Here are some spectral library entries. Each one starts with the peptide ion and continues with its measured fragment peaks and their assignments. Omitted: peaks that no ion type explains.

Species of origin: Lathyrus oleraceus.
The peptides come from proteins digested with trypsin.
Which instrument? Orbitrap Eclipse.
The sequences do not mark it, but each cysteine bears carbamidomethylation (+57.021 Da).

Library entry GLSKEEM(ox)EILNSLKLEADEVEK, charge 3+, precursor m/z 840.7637
129.102 100 y1-H2O
130.086 26 y1-NH3
143.118 35 a2
147.113 32 y1
216.134 39 int SK
240.135 17 b3-H2O
258.145 43 b3
276.156 29 y2
504.267 23 y4
515.283 20 b5
530.781 21 y9^2
619.298 17 y5
690.331 25 y6
744.396 27 y13^2
755.052 18 y19^3
784.063 51 y20^3
834.759 29 p-H2O^3
906.982 18 b16-H2O^2
920.408 35 b8
932.460 95 y8
971.503 23 y17-CH4SO^2
1003.504 27 y17^2
1009.013 26 b18^2
1033.490 36 b9
1036.026 39 y18-CH4SO^2
1060.553 64 y9
1068.025 43 y18^2
1073.542 18 b19^2
1146.574 23 b10
1173.632 21 y10
1175.593 25 y20^2
1374.711 27 y12
1487.795 19 y13
Confidence: 0.99